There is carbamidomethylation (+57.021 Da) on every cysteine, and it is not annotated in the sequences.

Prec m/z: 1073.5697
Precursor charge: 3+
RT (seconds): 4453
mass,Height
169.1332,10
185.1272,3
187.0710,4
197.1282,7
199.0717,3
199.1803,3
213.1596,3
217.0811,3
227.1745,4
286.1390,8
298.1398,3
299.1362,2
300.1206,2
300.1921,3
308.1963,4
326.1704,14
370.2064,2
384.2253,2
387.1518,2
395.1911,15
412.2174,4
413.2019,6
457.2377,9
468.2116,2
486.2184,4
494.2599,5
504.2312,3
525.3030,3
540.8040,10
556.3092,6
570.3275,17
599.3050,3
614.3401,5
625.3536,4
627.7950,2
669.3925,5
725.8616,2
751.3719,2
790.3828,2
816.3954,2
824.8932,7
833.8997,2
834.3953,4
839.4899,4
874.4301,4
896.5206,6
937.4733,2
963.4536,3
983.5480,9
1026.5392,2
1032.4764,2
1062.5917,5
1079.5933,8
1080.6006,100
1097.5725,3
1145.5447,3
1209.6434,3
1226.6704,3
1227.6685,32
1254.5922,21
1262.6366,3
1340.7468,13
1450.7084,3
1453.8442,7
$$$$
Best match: TSESVLSVEHGQPVESVLLFPSGGLLVSAGGR[Label:13C(6)15N(4)]
ID confidence: confident, 99%
Could also be: none in contention
Modifications: a heavy SILAC label on R32
Molecular formula: C135[13C]6H230N34[15N]4O47
Monoisotopic mass: 3217.6858 Da
Mass error: +0.4 ppm
Matched intensity: 79%
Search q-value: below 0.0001
Observed mass: 3217.687 Da
Fragment annotation: 169.1332 (int(PV-CO)) | 185.1272 (y1) | 197.1282 (int(PV)) | 199.0717 (int(SE-H2O)) | 199.1803 (int(LL-CO)) | 213.1596 (int(VL)) | 217.0811 (int(SE)) | 227.1745 (int(LL)) | 299.1362 (int(PSGG)) | 300.1206 (b3-H2O) | 300.1921 (int(SVL)) | 326.1704 (int(PVE)) | 370.2064 (y4) | 387.1518 (b4-H2O) | 412.2174 (int(PSGGL)) | 413.2019 (int(PVES)) | 457.2377 (y5) | 486.2184 (b5-H2O) | 504.2312 (b5) | 525.3030 (int(PSGGLL)) | 540.8040 (y12(2+)) | 556.3092 (y6) | 599.3050 (b6-H2O) | 614.3401 (y13(2+)) | 625.3536 (int(PVESVL)) | 627.7950 (b12(2+)) | 669.3925 (y7) | 725.8616 (b14(2+)) | 790.3828 (b15(2+)) | 824.8932 (b16-H2O(2+)) | 833.8997 (b16(2+)) | 834.3953 (b16(2+) iso1) | 839.4899 (y9) | 874.4301 (b17-H2O(2+)) | 896.5206 (y10) | 983.5480 (y11) | 1062.5917 (y12-H2O) | 1080.6006 (y12) | 1209.6434 (y13-H2O) | 1227.6685 (y13) | 1254.5922 (b12) | 1340.7468 (y14) | 1450.7084 (b14) | 1453.8442 (y15)

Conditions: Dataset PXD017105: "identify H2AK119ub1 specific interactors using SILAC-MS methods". The biological source of the sample is Homo sapiens. Sample details: strain: HEK293T; material: nuclear extract pull-down; extract: mononucleosome pull-down, in-gel digest; bait: H2AK119ub1 mononucleosome and unmodified H2A mononucleosome mixed. Digestion protease: trypsin. Spectra were recorded on Q Exactive using HCD fragmentation.